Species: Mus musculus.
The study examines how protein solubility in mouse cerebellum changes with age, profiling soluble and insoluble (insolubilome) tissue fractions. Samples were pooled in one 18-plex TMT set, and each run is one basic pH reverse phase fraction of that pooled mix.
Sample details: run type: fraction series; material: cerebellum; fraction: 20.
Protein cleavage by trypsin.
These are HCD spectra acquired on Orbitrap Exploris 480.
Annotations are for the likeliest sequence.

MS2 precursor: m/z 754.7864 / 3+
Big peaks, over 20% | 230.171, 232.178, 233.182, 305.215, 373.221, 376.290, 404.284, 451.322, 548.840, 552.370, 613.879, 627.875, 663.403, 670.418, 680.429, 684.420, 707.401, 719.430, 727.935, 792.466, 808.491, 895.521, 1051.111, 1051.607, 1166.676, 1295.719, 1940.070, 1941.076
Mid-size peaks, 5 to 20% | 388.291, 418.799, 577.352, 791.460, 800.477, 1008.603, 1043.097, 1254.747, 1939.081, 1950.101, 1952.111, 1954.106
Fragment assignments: 451.32 = y_1+ +K[TMTpro]; 552.37 = y_2+ +T; 680.43 = y_3+ +Q; 808.49 = y_4+ +Q; 895.52 = y_5+ +S; 1008.60 = y_6+ +I; 1166.68 = y_8+ +GT; 1295.72 = y_9+ +E; 404.28 = b_1+ +[TMTpro]-V; 418.80 = b_2++ +K[TMTpro]; 548.84 = b_4++ +ME; 577.35 = b_5++ +G; 1254.75 = b_6+ +T; 627.88 = b_6++; 684.42 = b_7++ +I; 727.94 = b_8++ +S; 663.40 = y_3-NH3+; 791.46 = y_4-NH3+; 376.29 = a_1+; 305.22 = intact tag
Rank 1: [TMTpro]-VK[TMTpro]MEGTISQQTK[TMTpro]
Confidence: 0.99
Competing matches: n/a
Modifications: a TMTpro tag on the N-terminus, a TMTpro tag on K2 and a TMTpro tag on K12
Formula: C80[13C]21H175N19[15N]6O29S
Matched intensity: 57%
Taxon: Mus musculus
Measured neutral mass: 2261.337 Da